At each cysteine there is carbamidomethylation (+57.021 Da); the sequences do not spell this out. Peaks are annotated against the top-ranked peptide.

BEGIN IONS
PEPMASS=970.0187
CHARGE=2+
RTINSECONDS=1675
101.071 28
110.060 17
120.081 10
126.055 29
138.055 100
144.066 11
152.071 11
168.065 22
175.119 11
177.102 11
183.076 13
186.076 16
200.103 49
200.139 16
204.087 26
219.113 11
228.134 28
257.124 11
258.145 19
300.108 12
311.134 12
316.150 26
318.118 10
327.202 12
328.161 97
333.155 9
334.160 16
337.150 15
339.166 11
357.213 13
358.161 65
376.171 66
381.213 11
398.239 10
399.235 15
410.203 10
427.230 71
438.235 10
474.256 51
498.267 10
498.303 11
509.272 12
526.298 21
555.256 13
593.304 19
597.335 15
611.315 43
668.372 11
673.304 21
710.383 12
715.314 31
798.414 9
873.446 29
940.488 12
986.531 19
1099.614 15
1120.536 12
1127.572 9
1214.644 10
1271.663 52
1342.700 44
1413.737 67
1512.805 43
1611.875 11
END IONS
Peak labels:
| m/z | ion |
|---|---|
| 101.071 | imm. Q |
| 183.076 | b2-NH3 |
| 200.103 | b2 |
| 200.139 | int(QV-CO) |
| 228.134 | int(QV) |
| 257.124 | int(QQ) |
| 258.145 | y2-H2O |
| 311.134 | b3-NH3 |
| 327.202 | int(QVV) |
| 328.161 | b3 |
| 398.239 | int(QVVA) |
| 399.235 | a4 |
| 410.203 | b4-NH3 |
| 427.230 | b4 |
| 474.256 | y4 |
| 498.303 | a5 |
| 509.272 | b5-NH3 |
| 526.298 | b5 |
| 593.304 | y5-H2O |
| 597.335 | b6 |
| 611.315 | y5 |
| 668.372 | b7 |
| 710.383 | y6 |
| 873.446 | y7 |
| 986.531 | y8 |
| 1099.614 | y9 |
| 1214.644 | y10 |
| 1271.663 | y11 |
| 1342.700 | y12 |
| 1413.737 | y13 |
| 1512.805 | y14 |
| 1611.875 | y15 |
First choice: AQQVVAAGDIIYVHPTEK
Confidence: 0.99
Lower-ranked matches: n/a
PTMs: none
Formula: C87H139N23O27
Precursor error: +0.9 ppm
Intensity explained: 57%
Observed mass: 1938.023 Da

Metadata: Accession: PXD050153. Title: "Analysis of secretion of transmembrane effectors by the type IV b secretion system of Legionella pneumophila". The sample was prepared from Legionella pneumophila. enzyme=trypsin. MS instrument: Q Exactive | fragmentation: HCD.